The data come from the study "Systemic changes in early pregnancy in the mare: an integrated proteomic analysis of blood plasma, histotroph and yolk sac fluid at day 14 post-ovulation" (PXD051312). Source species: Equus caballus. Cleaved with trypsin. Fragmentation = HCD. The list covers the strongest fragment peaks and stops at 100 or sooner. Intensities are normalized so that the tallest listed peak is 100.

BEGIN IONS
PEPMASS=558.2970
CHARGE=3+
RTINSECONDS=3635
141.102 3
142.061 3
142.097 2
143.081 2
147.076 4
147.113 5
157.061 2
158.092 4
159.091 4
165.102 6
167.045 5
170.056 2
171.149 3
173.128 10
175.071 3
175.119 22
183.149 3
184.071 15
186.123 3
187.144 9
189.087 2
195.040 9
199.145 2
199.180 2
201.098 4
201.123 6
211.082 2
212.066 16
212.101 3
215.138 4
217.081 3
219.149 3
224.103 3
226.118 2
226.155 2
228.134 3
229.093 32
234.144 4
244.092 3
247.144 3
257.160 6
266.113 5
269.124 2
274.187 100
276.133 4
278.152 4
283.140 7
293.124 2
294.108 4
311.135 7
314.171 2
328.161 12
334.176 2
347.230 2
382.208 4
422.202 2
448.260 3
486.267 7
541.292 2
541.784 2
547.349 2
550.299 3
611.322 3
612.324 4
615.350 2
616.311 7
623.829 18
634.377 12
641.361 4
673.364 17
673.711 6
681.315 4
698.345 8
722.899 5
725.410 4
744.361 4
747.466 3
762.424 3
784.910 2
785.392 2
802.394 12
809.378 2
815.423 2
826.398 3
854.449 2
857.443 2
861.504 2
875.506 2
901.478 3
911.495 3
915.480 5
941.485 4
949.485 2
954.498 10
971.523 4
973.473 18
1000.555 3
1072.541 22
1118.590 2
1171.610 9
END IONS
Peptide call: NNVVFQPLSREDVR (99%)
PTMs: none
Elemental formula: C72H117N23O23
Monoisotopic mass: 1671.8693 Da
Explained intensity: 51%
Bonds covered: 7 of 13
Neutral mass: 1671.869 Da
Residues whose order the peaks leave open: P7-D12
Labelled peaks: y1-NH3 158.09 | internal-VV-CO 171.15 | internal-LS-CO 173.13 | y1 175.12 | internal-VV 199.15 | a2 201.10 | internal-LS 201.12 | b2-H2O 211.08 | b2-NH3 212.07 | internal-VF-CO 219.15 | internal-QP 226.12 | b2 229.09 | internal-VF 247.14 | y2-NH3 257.16 | y2 274.19 | internal-FQ 276.13 | b3-NH3 311.14 | b3 328.16 | y8++ 486.27 | y9-H2O++ 541.29 | y9-NH3++ 541.78 | y9++ 550.30 | y10++ 623.83 | y11++ 673.36 | internal-PLSRED 698.35 | y12++ 722.90 | y6-NH3 744.36 | y7-NH3 857.44 | y8-NH3 954.50 | y8 971.52